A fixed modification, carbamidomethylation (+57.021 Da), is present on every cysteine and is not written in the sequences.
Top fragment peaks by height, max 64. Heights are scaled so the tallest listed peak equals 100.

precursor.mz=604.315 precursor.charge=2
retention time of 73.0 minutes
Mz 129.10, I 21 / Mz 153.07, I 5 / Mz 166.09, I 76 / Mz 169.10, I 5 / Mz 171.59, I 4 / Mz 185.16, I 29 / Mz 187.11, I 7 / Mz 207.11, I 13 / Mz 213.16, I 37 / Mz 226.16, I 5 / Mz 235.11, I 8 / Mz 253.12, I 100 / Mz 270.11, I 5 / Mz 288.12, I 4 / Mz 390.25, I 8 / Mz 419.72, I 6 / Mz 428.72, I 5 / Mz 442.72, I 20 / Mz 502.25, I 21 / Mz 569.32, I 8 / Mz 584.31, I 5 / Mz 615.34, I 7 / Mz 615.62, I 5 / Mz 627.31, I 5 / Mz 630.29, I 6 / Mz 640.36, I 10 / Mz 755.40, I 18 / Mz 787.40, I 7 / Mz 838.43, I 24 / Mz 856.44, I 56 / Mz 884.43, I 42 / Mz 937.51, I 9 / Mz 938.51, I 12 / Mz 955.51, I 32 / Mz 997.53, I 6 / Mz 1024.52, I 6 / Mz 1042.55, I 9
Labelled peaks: [(166.09, "y1"), (169.10, "internal-VS-H2O"), (187.11, "internal-VS"), (226.16, "b2"), (235.11, "y2-H2O"), (253.12, "y2"), (270.11, "internal-TAD-H2O"), (288.12, "internal-TAD"), (419.72, "b8-H2O²⁺"), (428.72, "b8²⁺"), (569.32, "b5"), (640.36, "b6"), (755.40, "b7"), (838.43, "b8-H2O"), (856.44, "b8"), (937.51, "b9-H2O"), (955.51, "b9"), (1024.52, "b10-H2O"), (1042.55, "b10")]
Call: KPEITADTVSF, probability 99%
PTMs: none
Molecular formula: C54H86N12O19
Calculated monoisotopic mass: 1206.6132 Da
Bonds covered: 7 of 10
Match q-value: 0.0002
From protein: DOMON domain-containing protein (RvY_12847-1, A0A1D1VN57)
Location: 198-208
Species: Ramazzottius varieornatus
Precursor neutral mass: 1206.615 Da

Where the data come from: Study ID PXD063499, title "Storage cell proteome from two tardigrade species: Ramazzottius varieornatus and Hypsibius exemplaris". Species in the dataset: Ramazzottius varieornatus and Hypsibius exemplaris. Experimental condition: material: storage cells; treatment: starved 48 h. Proteins were proteolysed with trypsin. The fragmentation method was HCD, and the measurements were made on Orbitrap Exploris 480.